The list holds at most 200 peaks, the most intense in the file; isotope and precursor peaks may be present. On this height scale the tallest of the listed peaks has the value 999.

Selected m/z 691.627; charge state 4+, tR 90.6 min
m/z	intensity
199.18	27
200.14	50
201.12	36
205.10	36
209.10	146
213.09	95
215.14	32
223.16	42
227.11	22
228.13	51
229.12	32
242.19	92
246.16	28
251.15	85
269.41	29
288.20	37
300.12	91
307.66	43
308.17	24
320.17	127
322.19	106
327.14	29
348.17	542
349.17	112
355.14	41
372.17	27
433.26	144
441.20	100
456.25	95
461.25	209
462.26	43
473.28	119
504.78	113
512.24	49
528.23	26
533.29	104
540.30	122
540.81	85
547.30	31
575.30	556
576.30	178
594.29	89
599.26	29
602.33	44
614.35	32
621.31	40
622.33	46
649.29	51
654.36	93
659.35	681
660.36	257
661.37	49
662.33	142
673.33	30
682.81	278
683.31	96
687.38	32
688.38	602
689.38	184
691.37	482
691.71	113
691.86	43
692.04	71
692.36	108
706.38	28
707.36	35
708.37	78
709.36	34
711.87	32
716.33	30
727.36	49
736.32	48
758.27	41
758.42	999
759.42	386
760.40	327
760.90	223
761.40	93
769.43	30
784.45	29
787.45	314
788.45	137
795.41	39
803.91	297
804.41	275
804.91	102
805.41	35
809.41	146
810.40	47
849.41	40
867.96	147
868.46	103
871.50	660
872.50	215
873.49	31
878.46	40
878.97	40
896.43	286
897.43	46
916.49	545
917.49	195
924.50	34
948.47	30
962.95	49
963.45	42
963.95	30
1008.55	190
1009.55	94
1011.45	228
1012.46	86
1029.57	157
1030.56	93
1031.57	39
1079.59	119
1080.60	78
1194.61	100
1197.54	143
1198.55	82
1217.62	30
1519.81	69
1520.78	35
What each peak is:
- internal IN-CO, 200.14
- internal VE-CO, 201.12
- internal AH, 209.10
- internal PD, 213.09
- internal HI-CO, 223.16
- internal IN, 228.13
- internal VE, 229.12
- internal IK, 242.19
- y2, 246.16
- internal HI, 251.15
- internal SPD, 300.12
- a3, 320.17
- internal AHL, 322.19
- b3, 348.17
- b3 isotope, 349.17
- a4, 433.26
- internal PDLD, 441.20
- y4-NH3, 456.25
- b4, 461.25
- b4 isotope, 462.26
- y4, 473.28
- y9 2+, 504.78
- y10 2+, 540.30
- y10 2+ isotope, 540.81
- a5, 547.30
- b5, 575.30
- b5 isotope, 576.30
- y5, 602.33
- internal PDLDAH, 649.29
- y12 2+, 654.36
- y6, 659.35
- precursor-NH3 4+, 687.38
- b6, 688.38
- b6 isotope, 689.38
- y13 2+, 711.87
- y7, 758.42
- y7 isotope, 759.42
- y14 2+, 760.40
- b7-H2O, 769.43
- b7, 787.45
- b7 isotope, 788.45
- y15 2+, 803.91
- y15 2+ isotope, 804.41
- y15 2+ 2nd isotope, 804.91
- y15 2+ 3rd isotope, 805.41
- y16 2+, 867.96
- y16 2+ isotope, 868.46
- y8, 871.50
- y8 isotope, 872.50
- b16 2+, 878.46
- b8, 916.49
- b8 isotope, 917.49
- y17 2+, 924.50
- y9, 1008.55
- b9, 1029.57
- y10, 1079.59
- y10 isotope, 1080.60
- y11, 1194.61
- y14, 1519.81
First choice: (-17.03)-QVHINIVEIKSPDLDAHLVGENIAR
Confidence in the match: 99%
Molecular formula: C122H199N35O38
Share of listed intensity explained: 69%
Bond coverage: 20 of 24
Observed mass: 2762.479 Da
Residues whose order the peaks leave open: Q1-H3, N22-I23, A24-R25

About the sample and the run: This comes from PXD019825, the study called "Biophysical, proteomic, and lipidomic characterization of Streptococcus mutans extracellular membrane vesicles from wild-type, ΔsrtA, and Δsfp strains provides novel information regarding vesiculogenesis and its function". The origin of the sample is Streptococcus mutans serotype C. Conditions of this sample: material: cytoplasmic membrane; medium: Terleckyj defined medium; genotype: srtA deletion. Cleaved with trypsin. Tandem mass spectra were obtained on Q Exactive HF.